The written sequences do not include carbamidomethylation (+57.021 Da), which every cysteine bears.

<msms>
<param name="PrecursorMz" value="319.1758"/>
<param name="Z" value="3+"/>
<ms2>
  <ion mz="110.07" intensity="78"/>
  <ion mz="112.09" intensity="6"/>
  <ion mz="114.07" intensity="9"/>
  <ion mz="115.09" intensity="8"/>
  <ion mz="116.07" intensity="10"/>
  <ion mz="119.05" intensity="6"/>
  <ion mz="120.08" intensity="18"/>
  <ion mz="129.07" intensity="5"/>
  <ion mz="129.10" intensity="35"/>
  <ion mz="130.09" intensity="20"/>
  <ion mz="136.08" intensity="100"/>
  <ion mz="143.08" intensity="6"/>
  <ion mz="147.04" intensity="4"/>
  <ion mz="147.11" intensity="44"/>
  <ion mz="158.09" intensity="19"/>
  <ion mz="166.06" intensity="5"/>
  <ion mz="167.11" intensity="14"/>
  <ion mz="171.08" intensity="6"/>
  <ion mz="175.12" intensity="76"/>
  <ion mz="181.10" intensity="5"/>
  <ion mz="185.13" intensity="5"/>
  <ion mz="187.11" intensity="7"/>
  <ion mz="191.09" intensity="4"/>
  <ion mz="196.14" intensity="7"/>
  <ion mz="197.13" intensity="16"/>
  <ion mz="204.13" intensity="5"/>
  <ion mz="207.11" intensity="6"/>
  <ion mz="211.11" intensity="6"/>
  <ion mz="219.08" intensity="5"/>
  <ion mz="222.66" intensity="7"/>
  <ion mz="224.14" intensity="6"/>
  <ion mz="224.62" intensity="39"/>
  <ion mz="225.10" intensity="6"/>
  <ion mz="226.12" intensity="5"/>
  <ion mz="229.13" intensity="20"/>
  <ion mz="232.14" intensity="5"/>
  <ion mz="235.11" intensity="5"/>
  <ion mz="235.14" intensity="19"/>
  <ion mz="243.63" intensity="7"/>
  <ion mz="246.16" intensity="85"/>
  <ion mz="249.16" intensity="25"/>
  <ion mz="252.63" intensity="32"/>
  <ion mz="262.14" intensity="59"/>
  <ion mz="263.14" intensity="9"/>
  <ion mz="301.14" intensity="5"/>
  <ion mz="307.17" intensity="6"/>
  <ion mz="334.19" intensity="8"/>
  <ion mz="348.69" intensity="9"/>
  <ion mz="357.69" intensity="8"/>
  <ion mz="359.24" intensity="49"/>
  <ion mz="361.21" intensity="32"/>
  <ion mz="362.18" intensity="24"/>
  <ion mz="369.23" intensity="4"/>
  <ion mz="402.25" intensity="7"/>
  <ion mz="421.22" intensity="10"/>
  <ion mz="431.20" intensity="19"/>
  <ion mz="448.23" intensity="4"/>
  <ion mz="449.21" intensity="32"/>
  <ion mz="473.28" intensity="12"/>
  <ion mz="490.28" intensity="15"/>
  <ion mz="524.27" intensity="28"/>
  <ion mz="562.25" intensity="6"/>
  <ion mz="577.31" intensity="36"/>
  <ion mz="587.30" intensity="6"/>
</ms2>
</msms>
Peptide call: QIHSMIAR
Confidence: secure, 99%
PTMs: none
Elemental formula: C40H70N14O11S
Precursor error: -1.4 ppm
Matched intensity: 45%
Bond coverage: 6 of 7
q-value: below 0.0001
Source protein: Semaphorin-3C (SEMA3C, Q99985)
Observed mass: 954.506 Da
Order taken from the database: Q1-I2
Labelled peaks: 246.16 y2 | 110.07 H immonium | 175.12 y1 | 359.24 y3 | 224.62 b4-H2O^2 | 577.31 y5 | 449.21 b4-NH3 | 362.18 b3-NH3 | 229.13 y2-NH3 | 158.09 y1-NH3 | 490.28 y4 | 348.69 y6-H2O^2 | 357.69 y6^2 | 224.14 b2-H2O | 112.09 R-NH3 immonium | 225.10 HS internal | 219.08 SM internal | 185.13 IA internal | 181.10 b3-H2O^2 | 448.23 b4-H2O | 191.09 SM-CO internal

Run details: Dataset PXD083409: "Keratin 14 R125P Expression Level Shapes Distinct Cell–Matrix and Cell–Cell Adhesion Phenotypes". The sample was taken from Homo sapiens. Sample conditions: material: integrin adhesion complexes from keratinocytes; time: 72 h culture; extract: DTBP-crosslinked integrin adhesion complex isolation, in-gel trypsin digestion. Cleavage enzyme: trypsin. Note that the instrument was Q Exactive HF.